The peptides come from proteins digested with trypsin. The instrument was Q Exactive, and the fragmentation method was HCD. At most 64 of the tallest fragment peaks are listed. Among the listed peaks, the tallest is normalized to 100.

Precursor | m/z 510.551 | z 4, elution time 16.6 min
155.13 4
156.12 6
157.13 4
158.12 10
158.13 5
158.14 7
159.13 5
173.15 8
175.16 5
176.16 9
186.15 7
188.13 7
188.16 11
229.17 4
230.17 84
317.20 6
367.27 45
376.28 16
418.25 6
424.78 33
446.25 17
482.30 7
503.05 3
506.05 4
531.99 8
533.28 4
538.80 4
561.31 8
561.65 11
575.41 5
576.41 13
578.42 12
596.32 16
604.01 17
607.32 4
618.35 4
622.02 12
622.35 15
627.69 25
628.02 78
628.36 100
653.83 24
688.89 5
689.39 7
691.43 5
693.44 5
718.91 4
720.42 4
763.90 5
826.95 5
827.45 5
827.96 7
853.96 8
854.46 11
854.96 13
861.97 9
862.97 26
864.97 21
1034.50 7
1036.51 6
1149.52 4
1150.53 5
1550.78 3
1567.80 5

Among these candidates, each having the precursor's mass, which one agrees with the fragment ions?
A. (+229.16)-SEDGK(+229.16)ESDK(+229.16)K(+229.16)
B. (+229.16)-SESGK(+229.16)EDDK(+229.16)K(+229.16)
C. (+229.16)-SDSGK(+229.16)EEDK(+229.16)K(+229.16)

B: (+229.16)-SESGK(+229.16)EDDK(+229.16)K(+229.16).

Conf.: 99%
Annotated peaks: {"376.28": "y1", "367.27": "y2++", "424.78": "y3++", "482.30": "y4++", "531.99": "y8+++", "317.20": "b1", "446.25": "b2", "533.28": "b3", "538.80": "b6++", "596.32": "b7++", "653.83": "b8++", "418.25": "a2", "506.05": "precursor-H2O++++", "230.17": "tag ion"}